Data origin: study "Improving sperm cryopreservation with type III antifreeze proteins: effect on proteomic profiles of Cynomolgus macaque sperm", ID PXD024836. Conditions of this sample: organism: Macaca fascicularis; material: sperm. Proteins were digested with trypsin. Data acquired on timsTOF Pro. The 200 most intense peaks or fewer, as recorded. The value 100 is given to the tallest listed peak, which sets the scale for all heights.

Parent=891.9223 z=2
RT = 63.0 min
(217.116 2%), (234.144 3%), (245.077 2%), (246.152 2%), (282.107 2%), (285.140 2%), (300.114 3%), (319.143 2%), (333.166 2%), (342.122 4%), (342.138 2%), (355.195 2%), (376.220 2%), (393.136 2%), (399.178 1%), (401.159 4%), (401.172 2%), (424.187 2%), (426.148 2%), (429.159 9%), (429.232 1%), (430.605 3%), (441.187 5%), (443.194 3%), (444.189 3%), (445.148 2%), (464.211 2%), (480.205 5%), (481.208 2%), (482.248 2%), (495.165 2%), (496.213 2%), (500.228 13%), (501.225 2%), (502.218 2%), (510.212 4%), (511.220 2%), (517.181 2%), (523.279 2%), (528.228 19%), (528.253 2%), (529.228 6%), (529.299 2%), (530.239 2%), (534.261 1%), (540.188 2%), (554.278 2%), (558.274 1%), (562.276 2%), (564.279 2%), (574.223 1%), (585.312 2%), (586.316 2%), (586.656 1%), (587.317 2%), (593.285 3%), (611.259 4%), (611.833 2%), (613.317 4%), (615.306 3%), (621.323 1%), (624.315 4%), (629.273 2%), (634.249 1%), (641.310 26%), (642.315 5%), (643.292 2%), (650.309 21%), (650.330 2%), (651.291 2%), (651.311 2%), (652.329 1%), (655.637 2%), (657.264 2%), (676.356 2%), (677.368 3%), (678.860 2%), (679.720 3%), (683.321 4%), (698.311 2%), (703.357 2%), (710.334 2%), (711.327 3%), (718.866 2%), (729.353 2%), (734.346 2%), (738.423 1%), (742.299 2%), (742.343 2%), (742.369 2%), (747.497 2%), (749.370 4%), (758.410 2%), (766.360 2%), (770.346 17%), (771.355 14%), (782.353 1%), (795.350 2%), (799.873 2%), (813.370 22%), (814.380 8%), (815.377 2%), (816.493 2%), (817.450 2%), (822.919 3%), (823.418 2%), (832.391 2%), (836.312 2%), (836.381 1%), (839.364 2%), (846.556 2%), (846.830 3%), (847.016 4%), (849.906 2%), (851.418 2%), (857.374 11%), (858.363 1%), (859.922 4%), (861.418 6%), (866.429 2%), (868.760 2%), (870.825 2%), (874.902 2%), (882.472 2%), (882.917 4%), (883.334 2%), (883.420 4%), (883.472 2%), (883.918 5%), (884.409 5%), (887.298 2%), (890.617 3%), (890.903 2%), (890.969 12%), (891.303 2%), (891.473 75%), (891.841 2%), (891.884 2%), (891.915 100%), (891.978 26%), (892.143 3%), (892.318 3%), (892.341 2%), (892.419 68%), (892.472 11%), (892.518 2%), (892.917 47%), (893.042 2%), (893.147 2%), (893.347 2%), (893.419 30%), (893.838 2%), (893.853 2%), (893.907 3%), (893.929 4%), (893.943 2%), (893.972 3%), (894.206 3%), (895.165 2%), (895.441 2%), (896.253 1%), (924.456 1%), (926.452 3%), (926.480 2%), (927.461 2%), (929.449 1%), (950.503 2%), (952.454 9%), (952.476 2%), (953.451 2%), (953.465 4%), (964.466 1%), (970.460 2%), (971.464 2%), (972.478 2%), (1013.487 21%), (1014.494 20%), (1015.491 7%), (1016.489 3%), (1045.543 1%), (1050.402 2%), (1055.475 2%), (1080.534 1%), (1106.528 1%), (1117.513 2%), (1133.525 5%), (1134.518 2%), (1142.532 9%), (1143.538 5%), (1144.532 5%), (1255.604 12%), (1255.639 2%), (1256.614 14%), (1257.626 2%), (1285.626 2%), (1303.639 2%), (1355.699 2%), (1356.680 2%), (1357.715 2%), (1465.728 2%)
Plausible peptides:
#1 SPDEVLESIYGLM(ox)EGK | 0.95
Chemical formula: C77H123N17O29S
Mass error: -5.2 ppm
Precursor neutral mass: 1781.830 Da
Interpreted peaks: y4 = 480.205, y5 = 593.285, y6 = 650.309, y7 = 813.370, y8 = 926.452, y9 = 1013.487, y10 = 1142.532, y11 = 1255.604, y13++ = 742.369, y14++ = 799.873, b3 = 300.114, b4 = 429.159, b5 = 528.228, b6 = 641.310, b7 = 770.346, b8 = 857.374, b9 = 970.460, b10 = 1133.525, b12 = 1303.639, y6-CH4SO = 586.316, y7-CH4SO = 749.370, y7-H2O = 795.350, y13-H2O = 1465.728, b3-H2O = 282.107, b5-H2O = 510.212, b8-H2O = 839.364, b9-H2O = 952.454, b12-H2O = 1285.626, a4 = 401.159, a5 = 500.228, precursor-CH4SO++ = 859.922, precursor-H2O++ = 882.917, precursor++ = 891.915, VLES internal = 429.232, YGLM(ox) internal = 481.208, PDEVL internal = 554.278, b5-H2O M+1 = 511.220, b5 M+1 = 529.228, y6-CH4SO M+1 = 587.317, b6 M+1 = 642.315, y6 M+1 = 651.311, b7 M+1 = 771.355, y7 M+1 = 814.380, y7 M+2 = 815.377, precursor-H2O++ M+1 = 883.420, precursor-H2O++ M+2 = 883.918, y8 M+1 = 927.461, b9-H2O M+1 = 953.451, b9-H2O M+1 = 953.465, b9 M+1 = 971.464, y9 M+1 = 1014.494, y9 M+2 = 1015.491, y9 M+3 = 1016.489, b10 M+1 = 1134.518, y10 M+1 = 1143.538, y10 M+2 = 1144.532, y11 M+1 = 1256.614, y11 M+2 = 1257.626